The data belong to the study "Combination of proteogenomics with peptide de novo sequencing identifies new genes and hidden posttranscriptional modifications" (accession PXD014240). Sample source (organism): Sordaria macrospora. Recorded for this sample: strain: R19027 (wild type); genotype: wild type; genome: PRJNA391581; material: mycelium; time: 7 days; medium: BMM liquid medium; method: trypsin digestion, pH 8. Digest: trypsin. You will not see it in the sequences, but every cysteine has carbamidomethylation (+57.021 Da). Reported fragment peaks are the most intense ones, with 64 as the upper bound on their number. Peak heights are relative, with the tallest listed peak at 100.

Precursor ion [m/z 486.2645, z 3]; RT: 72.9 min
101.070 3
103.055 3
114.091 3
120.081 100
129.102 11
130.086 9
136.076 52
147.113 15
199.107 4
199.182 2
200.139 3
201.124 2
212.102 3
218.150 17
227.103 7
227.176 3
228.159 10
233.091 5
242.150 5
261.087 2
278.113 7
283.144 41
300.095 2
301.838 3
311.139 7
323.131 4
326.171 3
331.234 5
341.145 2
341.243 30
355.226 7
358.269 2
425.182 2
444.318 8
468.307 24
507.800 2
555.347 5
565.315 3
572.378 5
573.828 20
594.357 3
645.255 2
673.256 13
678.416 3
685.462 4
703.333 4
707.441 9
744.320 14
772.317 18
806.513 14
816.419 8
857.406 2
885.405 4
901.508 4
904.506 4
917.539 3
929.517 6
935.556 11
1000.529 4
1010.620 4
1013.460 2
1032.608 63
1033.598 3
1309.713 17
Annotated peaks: 147.113 y1 +K, 218.150 y2 +A, 331.234 y3 +I, 444.318 y4 +L, 572.378 y5 +Q, 685.462 y6 +I, 935.556 y8 +E[+21.9819]V, 1032.608 y9 +P, 573.828 y10^2 +N, 1309.713 y11 +Y, 311.139 b2 +FY, 425.182 b3 +N, 673.256 b5 +PE[+21.9819], 885.405 b7 +VI, 1013.460 b8 +Q, 129.102 y1-H2O, 130.086 y1-NH3, 200.139 y2-H2O, 201.124 y2-NH3, 555.347 y5-NH3, 917.539 y8-H2O, 507.800 y9-H2O^2, 565.315 y10-NH3^2, 283.144 a2, 199.182 int LI-CO, 212.102 int NP, 227.176 int LI, 242.150 int IQ, 278.113 int YN, 101.070 Q immonium, 120.081 F immonium, 136.076 Y immonium
Interpretation: FYNPEVIQLIAK and a sodium ion in place of a proton (+21.982 Da), position not fixed by the fragments - 90%
Protein: Phosphoglucomutase (SMACR_04221, A0A8S8ZTC5)
Position in protein: 62-73